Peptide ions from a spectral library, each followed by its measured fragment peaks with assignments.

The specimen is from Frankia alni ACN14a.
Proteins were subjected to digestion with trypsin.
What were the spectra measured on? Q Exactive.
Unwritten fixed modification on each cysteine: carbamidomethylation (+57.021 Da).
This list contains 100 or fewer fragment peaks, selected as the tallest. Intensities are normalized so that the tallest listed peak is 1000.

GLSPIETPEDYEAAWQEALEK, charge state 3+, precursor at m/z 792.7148
1678.753 107 <y14>
1452.672 64 <y12>
1399.699 115
1337.626 65
1276.544 92
1202.557 70 <b11>
1187.605 65
1174.581 230 <y10>
1163.452 156
1145.506 70
1129.597 86
1116.572 266
1099.662 88
1074.456 98
1045.534 568 <y9>
1039.496 120 <b10>
1032.454 74
1021.489 88 <b10-H2O>
1019.526 124
986.554 178
974.497 643 <y8>
947.436 84
945.414 86
905.481 93
903.458 1000 <y7>
869.386 138
857.516 163
839.885 85 <y14++>
782.358 221 <y13-H2O++>
776.307 92
764.343 66
744.429 224
735.284 155
717.381 648 <y6>
705.265 96
700.354 473 <y6-NH3>
699.369 201 <y6-H2O>
698.377 189 <b7>
680.364 197 <b7-H2O>
645.361 166
634.236 260 <internal-PEDYE>
606.238 97
597.326 196 <b6>
589.320 433 <y5>
586.259 81
579.319 109 <b6-H2O>
571.311 102 <y5-H2O>
558.789 306
528.269 115
516.313 101
515.220 86
510.256 77
505.190 87 <internal-PEDY>
468.283 70 <b5>
460.278 353 <y4>
452.233 110 <y7++>
444.186 73 <internal-WQE>
443.719 88 <y7-NH3++>
443.172 105
442.231 79 <internal-QEAL>
441.237 197 <internal-PIET>
435.206 111
427.221 88 <internal-SPIE>
389.240 258 <y3>
342.130 400 <internal-PED>
340.188 319 <internal-PIE>
329.145 140 <internal-QEA>
315.145 136 <internal-WQ>
314.172 70 <internal-EAL>
298.176 86 <internal-LSP>
298.116 73
293.114 145 <internal-YE>
284.125 118
279.098 63 <internal-DY>
276.156 220 <y2>
274.187 115
258.147 390 <b3>
258.119 65
251.103 99 <internal-DY-CO>
243.134 163 <internal-IE>
240.135 116 <b3-H2O>
231.097 68 <internal-ET>
229.118 67
227.103 133 <internal-PE>
215.140 99 <internal-IE-CO>
213.087 126 <internal-ET-H2O>
211.144 217 <internal-PI>
201.123 93 <internal-LS>
201.087 90 <internal-EA>
199.108 96 <internal-TP>
187.145 64
187.087 98
186.088 69
185.129 82 <internal-AL>
185.093 95 <internal-SP>
183.150 388 <internal-PI-CO>
175.119 168
173.092 64 <internal-EA-CO>
171.113 365 <b2>
170.060 185
ID confidence: secure

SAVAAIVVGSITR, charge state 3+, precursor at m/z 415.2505
844.535 15
731.441 133 <y7>
662.348 13
632.373 431 <y6>
614.364 46 <y6-H2O>
612.372 17 <b7>
602.365 16
591.329 17
533.305 1000 <y5>
515.295 78 <y5-H2O>
513.304 182 <b6>
499.289 20
495.292 58 <b6-H2O>
485.305 36 <a6>
476.284 180 <y4>
468.279 17
454.296 12
442.265 36
400.219 407 <b5>
399.008 11
397.241 40
396.225 42
389.250 90 <y3>
382.209 156 <b5-H2O>
372.226 102 <y3-NH3>
359.186 37
355.234 52 <internal-VAAI>
355.192 18
344.976 510
329.218 13
329.182 103 <b4>
327.239 49
326.966 17
316.689 14 <y6++>
313.189 13 <internal-AVAA>
311.207 13
311.172 89 <b4-H2O>
310.211 12
307.684 11 <y6-H2O++>
301.183 12
301.151 91
284.193 15
284.162 67
283.140 52
276.167 95 <y2>
270.180 11
259.140 110 <y2-NH3>
258.146 108 <b3>
256.166 86 <internal-AAI>
242.149 104 <internal-AVA>
240.135 53 <b3-H2O>
238.305 12
215.139 20 <internal-IT>
213.160 20 <internal-IV>
213.124 11
212.104 11
211.143 16
201.123 44 <internal-SI>
199.179 14
199.144 22 <internal-VV>
197.128 22 <internal-IT-H2O>
187.144 22 <internal-IT-CO>
185.165 47 <internal-IV-CO>
185.129 32 <internal-AI>
175.119 186 <y1>
173.128 47 <internal-SI-CO>
171.149 55 <internal-VV-CO>
171.113 108 <internal-AV>
159.077 123 <b2>
158.092 21 <y1-NH3>
157.134 21 <internal-AI-CO>
157.097 42 <internal-VG>
147.113 13
145.060 12 <internal-GS>
143.118 119 <internal-AV-CO>
136.076 140
131.082 197 <a2>
129.102 50 <internal-VG-CO>
120.081 58
115.087 16
112.087 12 <immonium R-NH3>
110.072 19
91.058 57
86.097 370 <immonium L/I>
ID confidence: secure

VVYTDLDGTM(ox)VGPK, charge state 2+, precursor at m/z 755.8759
1313.646 54
1312.609 173 <y12>
1249.630 52
1248.608 92 <y12-CH4SO>
1197.615 153
1149.560 238 <y11>
1117.620 55
1085.546 203 <y11-CH4SO>
1078.536 54
1075.452 66
1048.506 344 <y10>
993.024 52
984.504 223 <y10-CH4SO>
967.493 53
933.468 196 <y9>
917.494 60
869.469 136
865.463 52
820.389 292 <y8>
780.447 161
747.418 190
746.924 79
746.380 55
741.936 160
709.413 81
705.364 291 <y7>
699.344 86
695.366 86
695.031 144
694.699 154
689.356 75
672.366 90
657.380 88
641.355 227
640.343 221
623.839 90
575.315 166
553.304 75
552.291 62
547.294 61 <y5>
531.278 71
400.258 84 <y4>
399.154 56
380.146 196 <internal-YTD>
362.209 46 <b3>
362.137 75 <internal-YTD-H2O>
343.210 149
301.188 195 <y3>
283.141 56
272.173 180
270.109 53
266.154 47
265.120 190
244.166 64 <y2>
237.125 183
235.145 72
216.652 50
215.139 47
213.123 58
213.087 58
201.124 86
199.145 544 <b2>
197.129 74
192.102 53
187.108 55
185.166 49
185.128 74
175.119 557
173.093 88
171.149 810 <a2>
171.113 78
169.134 62
169.098 154
159.078 44
155.082 52
147.114 84 <y1>
145.098 200
143.118 53
141.103 90
136.076 1000 <immonium Y>
129.103 246 <y1-H2O>
120.082 77
110.072 425
110.064 66
ID confidence: secure

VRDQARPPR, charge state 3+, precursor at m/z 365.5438
751.400 47
735.368 10
734.375 46
709.381 11 <b6-NH3>
692.355 49
674.340 63
654.342 11
632.319 36
595.300 16
587.328 17
579.336 15 <y5-NH3>
577.289 17
570.297 16 <b5>
542.306 32 <a5>
525.300 35
522.314 20
518.257 11
508.289 20
499.261 42 <b4>
498.249 37
489.766 120 <y8-NH3++>
477.270 12
469.765 45
468.756 55
466.245 63
460.757 17 <b8++>
424.728 796
420.228 120 <y7++>
416.216 145
415.725 86
412.230 34 <b7++>
403.716 11 <b7-NH3++>
395.210 11
394.714 46
388.239 30
382.224 12
376.202 449
371.202 122 <b3>
369.225 180 <y3>
367.690 66
367.197 16
363.706 124 <b6++>
362.715 222 <y6++>
360.677 17
359.870 96 <prec-NH3+++>
355.191 18 <b6-NH3++>
354.203 41 <y6-NH3++>
353.709 13
352.200 32 <y3-NH3>
351.216 50 <y3-H2O>
349.708 17
347.176 16
346.682 49
345.862 61
344.191 36
327.676 16
326.844 18
324.157 45
318.671 14
312.840 10
311.168 39
299.218 15
283.488 42
274.188 13
272.172 39 <y2>
263.154 94
256.176 12 <b2>
247.112 56
246.158 12
244.166 15
239.150 68 <b2-NH3>
230.085 71
227.103 13
215.425 36
195.113 18
185.117 53 <y3++>
183.113 45
181.098 13
175.119 300 <y1>
167.118 15
166.087 1000
157.109 56 <y1-H2O>
155.118 55
142.098 46
136.076 10
129.127 15
126.055 14
115.087 48
113.071 17
112.088 87 <immonium R-NH3>
111.117 42
110.071 28
98.061 12
95.061 19
ID confidence: secure